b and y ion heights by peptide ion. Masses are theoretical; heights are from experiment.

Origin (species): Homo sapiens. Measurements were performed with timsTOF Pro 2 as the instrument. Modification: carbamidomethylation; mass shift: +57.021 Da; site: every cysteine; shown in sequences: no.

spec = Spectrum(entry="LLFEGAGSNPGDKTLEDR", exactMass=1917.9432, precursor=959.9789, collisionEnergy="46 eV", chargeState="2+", mz=[227.175, 290.146, 374.244, 419.188, 503.286, 532.273, 560.308, 631.345, 633.320, 688.366, 761.415, 775.398, 889.441, 933.464, 1030.516, 1043.516, 1144.559, 1158.543, 1231.591, 1288.613, 1359.650, 1416.671, 1545.714, 1692.782], relInt=[406, 395, 427, 520, 114, 999, 833, 437, 291, 312, 104, 812, 281, 260, 375, 239, 728, 458, 104, 260, 104, 364, 468, 385], label=["b(2)+", "y(2)+", "b(3)+", "y(3)+", "b(4)+", "y(4)+", "b(5)+", "b(6)+", "y(5)+", "b(7)+", "y(6)+", "b(8)+", "b(9)+", "y(8)+", "y(9)+", "b(11)+", "y(10)+", "b(12)+", "y(11)+", "y(12)+", "y(13)+", "y(14)+", "y(15)+", "y(16)+"])

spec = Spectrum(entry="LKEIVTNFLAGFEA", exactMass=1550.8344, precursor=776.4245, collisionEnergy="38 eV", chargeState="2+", mz=[219.098, 242.186, 366.166, 371.229, 423.187, 484.313, 494.225, 583.381, 607.309, 684.429, 754.377, 798.472, 868.420, 945.540, 969.468, 1058.625, 1068.536, 1129.662, 1186.683, 1333.751], relInt=[111, 77, 391, 922, 235, 587, 587, 999, 53, 365, 140, 198, 227, 304, 26, 143, 238, 428, 653, 344], label=["y(2)+", "b(2)+", "y(3)+", "b(3)+", "y(4)+", "b(4)+", "y(5)+", "b(5)+", "y(6)+", "b(6)+", "y(7)+", "b(7)+", "y(8)+", "b(8)+", "y(9)+", "b(9)+", "y(10)+", "b(10)+", "b(11)+", "b(12)+"])

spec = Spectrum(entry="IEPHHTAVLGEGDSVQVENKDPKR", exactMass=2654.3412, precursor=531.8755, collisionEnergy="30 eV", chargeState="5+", mz=[243.134, 303.214, 358.180, 400.267, 443.233, 443.741, 477.246, 493.275, 515.294, 557.304, 592.807, 643.389, 650.354, 678.831, 715.352, 757.432, 786.389, 829.411, 885.444, 885.458, 886.474, 1113.601, 1471.750], relInt=[308, 488, 90, 999, 165, 203, 188, 75, 113, 421, 278, 338, 466, 593, 586, 75, 83, 421, 165, 330, 233, 128, 173], label=["b(2)+", "y(2)+", "b(6)++", "y(3)+", "b(8)++", "y(7)++", "b(4)+", "y(8)++", "y(4)+", "y(9)++", "b(11)++", "y(5)+", "y(11)++", "b(13)++", "b(6)+", "y(6)+", "b(7)+", "y(15)++", "b(17)++", "b(8)+", "y(7)+", "y(9)+", "y(13)+"])

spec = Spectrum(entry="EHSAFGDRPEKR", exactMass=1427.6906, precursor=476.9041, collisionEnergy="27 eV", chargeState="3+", mz=[267.109, 303.214, 343.209, 425.178, 429.233, 502.767, 529.309, 538.286, 581.802], relInt=[478, 220, 654, 184, 735, 287, 220, 220, 999], label=["b(2)+", "y(2)+", "y(5)++", "b(4)+", "y(7)++", "y(8)++", "y(4)+", "y(9)++", "y(10)++"])

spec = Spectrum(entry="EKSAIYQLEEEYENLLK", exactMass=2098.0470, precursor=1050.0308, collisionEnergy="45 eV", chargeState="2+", mz=[416.214, 529.298, 692.361, 820.420, 933.504, 1279.642, 1320.632, 1407.700, 1483.695, 1570.764, 1683.848], relInt=[314, 518, 204, 222, 999, 980, 240, 185, 462, 943, 426], label=["b(4)+", "b(5)+", "b(6)+", "b(7)+", "b(8)+", "y(10)+", "b(11)+", "y(11)+", "b(12)+", "y(12)+", "y(13)+"])

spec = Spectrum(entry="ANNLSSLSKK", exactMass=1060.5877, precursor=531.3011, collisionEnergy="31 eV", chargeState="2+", mz=[275.208, 413.214, 475.324, 562.356, 649.388, 762.472, 876.515], relInt=[413, 999, 360, 346, 746, 746, 786], label=["y(2)+", "b(4)+", "y(4)+", "y(5)+", "y(6)+", "y(7)+", "y(8)+"])

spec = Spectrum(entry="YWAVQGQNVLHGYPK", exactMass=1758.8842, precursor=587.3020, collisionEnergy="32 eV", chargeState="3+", mz=[244.166, 350.150, 407.229, 407.235, 421.187, 464.250, 464.256, 520.255, 556.796, 601.309, 620.825, 670.359, 677.339, 705.878, 714.393, 813.462, 927.505, 1055.563, 1112.585, 1240.643], relInt=[341, 999, 799, 329, 681, 235, 118, 141, 376, 353, 670, 329, 482, 540, 247, 129, 588, 259, 270, 482], label=["y(2)+", "b(2)+", "y(3)+", "y(7)++", "b(3)+", "y(4)+", "y(8)++", "b(4)+", "y(10)++", "y(5)+", "y(11)++", "y(12)++", "b(12)++", "y(13)++", "y(6)+", "y(7)+", "y(8)+", "y(9)+", "y(10)+", "y(11)+"])

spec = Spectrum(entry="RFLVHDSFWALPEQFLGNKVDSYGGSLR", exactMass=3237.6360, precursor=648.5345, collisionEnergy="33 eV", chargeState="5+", mz=[288.203, 384.711, 417.261, 428.227, 432.257, 489.278, 501.761, 541.285, 594.801, 630.320, 653.388, 686.862, 739.373, 756.894, 820.923, 854.400, 855.447, 885.444, 1002.516, 1081.564, 1259.632], relInt=[121, 450, 121, 988, 779, 702, 571, 977, 439, 867, 263, 637, 329, 999, 604, 736, 132, 549, 121, 384, 263], label=["y(2)+", "b(6)++", "b(3)+", "b(7)++", "y(4)+", "y(5)+", "b(8)++", "y(10)++", "b(9)++", "b(10)++", "b(5)+", "b(11)++", "y(7)+", "y(14)++", "y(15)++", "y(8)+", "b(7)+", "y(16)++", "b(8)+", "y(10)+", "b(10)+"])

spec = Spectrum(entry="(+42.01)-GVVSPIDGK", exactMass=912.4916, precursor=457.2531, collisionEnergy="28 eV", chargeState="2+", mz=[319.161, 432.245, 482.261, 595.345, 715.398], relInt=[351, 135, 999, 864, 864], label=["y(3)+", "y(4)+", "b(5)+", "b(6)+", "y(7)+"])

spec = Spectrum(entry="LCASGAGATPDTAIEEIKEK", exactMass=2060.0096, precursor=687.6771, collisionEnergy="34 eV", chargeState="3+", mz=[345.159, 444.755, 517.334, 617.271, 687.362, 775.420, 815.420, 1060.589, 1175.615, 1373.716], relInt=[812, 999, 208, 479, 520, 416, 583, 978, 208, 583], label=["b(3)+", "y(7)++", "y(4)+", "b(7)+", "y(12)++", "y(6)+", "y(16)++", "y(9)+", "y(10)+", "y(12)+"])

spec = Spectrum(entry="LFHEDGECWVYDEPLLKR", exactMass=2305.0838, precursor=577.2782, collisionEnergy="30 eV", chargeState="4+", mz=[303.214, 398.219, 416.298, 527.261, 626.435, 755.477, 870.504, 1033.568], relInt=[383, 807, 272, 999, 676, 605, 575, 101], label=["y(2)+", "b(3)+", "y(3)+", "b(4)+", "y(5)+", "y(6)+", "y(7)+", "y(8)+"])

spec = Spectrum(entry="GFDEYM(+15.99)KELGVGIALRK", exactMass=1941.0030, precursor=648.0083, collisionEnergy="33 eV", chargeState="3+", mz=[303.214, 329.224, 378.758, 407.269, 416.298, 444.184, 449.167, 463.811, 487.335, 592.380, 600.419, 612.230, 643.292, 657.441, 747.429, 756.509, 759.265, 811.950, 813.531, 869.464, 926.615, 1016.403, 1055.657, 1186.509, 1285.577, 1342.598], relInt=[77, 471, 345, 190, 310, 366, 70, 577, 999, 760, 492, 169, 612, 718, 338, 155, 141, 485, 387, 281, 155, 345, 197, 232, 155, 77], label=["y(2)+", "y(6)++", "y(7)++", "y(8)++", "y(3)+", "b(7)++", "b(4)+", "y(9)++", "y(4)+", "y(11)++", "y(5)+", "b(5)+", "b(11)++", "y(6)+", "y(13)++", "y(7)+", "b(6)+", "y(14)++", "y(8)+", "y(15)++", "y(9)+", "b(8)+", "y(10)+", "b(10)+", "b(11)+", "b(12)+"])

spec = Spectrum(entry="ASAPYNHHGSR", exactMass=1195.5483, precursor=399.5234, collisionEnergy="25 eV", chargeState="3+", mz=[297.149, 319.172, 354.170, 435.702, 456.231, 468.210, 484.228, 593.290, 707.333, 870.397, 967.449], relInt=[677, 599, 688, 999, 688, 699, 355, 500, 699, 699, 122], label=["y(5)++", "y(3)+", "y(6)++", "y(7)++", "y(4)+", "b(9)++", "y(8)++", "y(5)+", "y(6)+", "y(7)+", "y(8)+"])

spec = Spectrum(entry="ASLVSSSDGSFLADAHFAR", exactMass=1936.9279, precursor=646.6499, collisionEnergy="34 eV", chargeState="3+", mz=[371.229, 393.224, 450.738, 530.283, 596.299, 601.320, 697.328, 716.347, 740.844, 784.360, 787.385, 833.895, 882.415, 900.469, 1047.537, 1134.569, 1191.591, 1480.682], relInt=[102, 265, 999, 560, 520, 673, 459, 133, 438, 122, 642, 550, 265, 102, 336, 377, 581, 285], label=["b(4)+", "y(3)+", "y(8)++", "y(4)+", "y(11)++", "y(5)+", "y(13)++", "y(6)+", "y(14)++", "y(15)++", "y(7)+", "y(16)++", "b(18)++", "y(8)+", "y(9)+", "y(10)+", "y(11)+", "y(14)+"])